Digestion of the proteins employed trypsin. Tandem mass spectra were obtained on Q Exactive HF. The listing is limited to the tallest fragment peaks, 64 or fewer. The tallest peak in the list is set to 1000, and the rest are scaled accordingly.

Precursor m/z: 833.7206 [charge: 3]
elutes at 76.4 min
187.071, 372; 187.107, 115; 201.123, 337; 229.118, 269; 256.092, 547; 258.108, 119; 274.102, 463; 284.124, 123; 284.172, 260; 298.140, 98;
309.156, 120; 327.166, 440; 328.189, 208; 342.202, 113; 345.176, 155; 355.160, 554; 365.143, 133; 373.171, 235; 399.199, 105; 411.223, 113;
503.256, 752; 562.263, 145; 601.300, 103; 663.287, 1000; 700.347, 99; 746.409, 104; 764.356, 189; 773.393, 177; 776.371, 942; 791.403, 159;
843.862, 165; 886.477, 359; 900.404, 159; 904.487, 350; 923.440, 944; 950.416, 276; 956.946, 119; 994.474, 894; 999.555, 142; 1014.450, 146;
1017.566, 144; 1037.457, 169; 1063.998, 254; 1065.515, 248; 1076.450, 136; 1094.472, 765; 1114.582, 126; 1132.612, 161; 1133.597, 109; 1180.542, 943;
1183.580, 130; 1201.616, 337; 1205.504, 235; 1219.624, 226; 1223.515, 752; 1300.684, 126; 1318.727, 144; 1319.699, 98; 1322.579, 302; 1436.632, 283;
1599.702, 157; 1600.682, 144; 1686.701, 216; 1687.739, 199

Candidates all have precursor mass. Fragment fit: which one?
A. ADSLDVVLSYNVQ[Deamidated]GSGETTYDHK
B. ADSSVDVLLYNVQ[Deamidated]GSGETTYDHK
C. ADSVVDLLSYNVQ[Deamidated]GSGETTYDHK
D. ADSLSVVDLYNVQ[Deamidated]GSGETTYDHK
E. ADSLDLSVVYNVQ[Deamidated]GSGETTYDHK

C, sequence ADSVVDLLSYNVQ[Deamidated]GSGETTYDHK. Series b and y, matched ions: 17 for A, 13 for B, 21 for C, 13 for D and 13 for E.

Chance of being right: 99%
Assignments: 1094.472 is y10, 1223.515 is y11, 355.160 is b4-H2O, 256.092 is b3-H2O, 274.102 is b3, 187.071 is b2, 1322.579 is y12, 1436.632 is y13, 950.416 is y8, 284.172 is y2, 1063.998 is y19^2, 1205.504 is y11-H2O, 373.171 is b4, 1686.701 is y15, 764.356 is y6, 1037.457 is y9, 843.862 is y15^2, 900.404 is y16^2, 1599.702 is y14, 345.176 is a4, 1014.450 is y18^2, 562.263 is y4, 1076.450 is y10-H2O, 365.143 is int. SYN, 956.946 is y17^2, 342.202 is int. DLL, 399.199 is y3, 700.347 is b7